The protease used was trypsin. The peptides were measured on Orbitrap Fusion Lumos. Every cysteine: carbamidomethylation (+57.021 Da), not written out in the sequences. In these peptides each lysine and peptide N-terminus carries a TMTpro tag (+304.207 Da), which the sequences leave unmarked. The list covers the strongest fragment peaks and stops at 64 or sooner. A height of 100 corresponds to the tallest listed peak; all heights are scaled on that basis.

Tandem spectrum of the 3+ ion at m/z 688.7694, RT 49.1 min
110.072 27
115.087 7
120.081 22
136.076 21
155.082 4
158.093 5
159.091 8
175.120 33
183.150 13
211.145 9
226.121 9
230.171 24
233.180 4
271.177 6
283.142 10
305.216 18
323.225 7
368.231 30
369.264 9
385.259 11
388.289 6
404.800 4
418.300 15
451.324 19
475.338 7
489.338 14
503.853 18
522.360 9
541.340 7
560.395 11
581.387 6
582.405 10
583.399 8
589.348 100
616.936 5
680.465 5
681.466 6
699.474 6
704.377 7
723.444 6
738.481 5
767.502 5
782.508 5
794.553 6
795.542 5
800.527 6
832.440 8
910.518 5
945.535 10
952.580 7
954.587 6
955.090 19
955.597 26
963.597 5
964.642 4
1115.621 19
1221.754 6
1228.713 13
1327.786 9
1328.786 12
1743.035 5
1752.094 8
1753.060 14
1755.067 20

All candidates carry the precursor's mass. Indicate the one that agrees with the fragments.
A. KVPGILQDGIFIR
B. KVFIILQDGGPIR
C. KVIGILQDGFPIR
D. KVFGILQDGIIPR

Which one? C, KVIGILQDGFPIR.

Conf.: firm
Marked peaks:
120.081  imm F
158.093  y1-NH3
175.120  y1
183.150  int PI-CO
211.145  int PI
271.177  y2-NH3
305.216  cleaved tag
368.231  y3-NH3
369.264  b1++
385.259  y3
475.338  b3++
503.853  b4++
560.395  b5++
589.348  y5
616.936  b6++
704.377  y6
738.481  b8++
832.440  y7
1115.621  y10
1228.713  y11
1327.786  y12
1328.786  y12 isotope